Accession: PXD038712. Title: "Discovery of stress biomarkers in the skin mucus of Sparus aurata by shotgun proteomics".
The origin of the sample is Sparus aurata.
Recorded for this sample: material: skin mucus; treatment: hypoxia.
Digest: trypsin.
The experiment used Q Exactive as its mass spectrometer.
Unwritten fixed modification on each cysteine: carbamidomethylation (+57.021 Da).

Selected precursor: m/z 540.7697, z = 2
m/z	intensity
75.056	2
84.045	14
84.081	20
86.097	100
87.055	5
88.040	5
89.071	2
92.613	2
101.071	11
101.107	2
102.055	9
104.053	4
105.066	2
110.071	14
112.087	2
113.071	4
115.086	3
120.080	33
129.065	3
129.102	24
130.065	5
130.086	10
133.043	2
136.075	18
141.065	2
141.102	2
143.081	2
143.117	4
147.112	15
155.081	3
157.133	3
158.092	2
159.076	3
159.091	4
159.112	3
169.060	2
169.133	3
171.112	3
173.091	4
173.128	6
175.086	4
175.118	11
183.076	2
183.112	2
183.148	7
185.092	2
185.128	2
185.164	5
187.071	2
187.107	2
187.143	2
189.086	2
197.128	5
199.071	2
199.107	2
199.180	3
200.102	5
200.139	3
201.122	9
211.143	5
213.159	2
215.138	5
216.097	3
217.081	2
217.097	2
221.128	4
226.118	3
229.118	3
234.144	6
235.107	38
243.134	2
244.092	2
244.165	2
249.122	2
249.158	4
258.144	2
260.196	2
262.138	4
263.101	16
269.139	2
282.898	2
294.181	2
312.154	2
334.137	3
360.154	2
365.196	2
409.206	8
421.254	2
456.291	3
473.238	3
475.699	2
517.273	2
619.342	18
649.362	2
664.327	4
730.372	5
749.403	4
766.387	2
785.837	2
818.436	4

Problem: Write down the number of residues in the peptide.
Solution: The peptide has 9 residues.

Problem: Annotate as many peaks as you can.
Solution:
147.112,y1 +K
262.138,y2 +D
409.206,y3 +F
619.342,y5 +PI
818.436,y7 +AQ
263.101,b2 +DF
334.137,b3 +A
129.102,y1-H2O
130.086,y1-NH3
730.372,y6-NH3
365.196,y6-H2O++
88.040,a1
235.107,a2
183.148,PI-CO internal
200.102,AQ internal
211.143,PI internal
226.118,QP internal
473.238,PIFD internal
84.045,imm(Q-NH3)
84.081,imm(K-NH3)
86.097,imm(L/I)
101.071,imm(Q)
101.107,imm(K)
120.080,imm(F)

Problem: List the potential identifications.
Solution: {"DFAQPIFDK": "confident, 99%"}

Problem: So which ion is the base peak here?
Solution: For m/z 86.097, the assignment is imm(L/I): the immonium ion of leucine or isoleucine.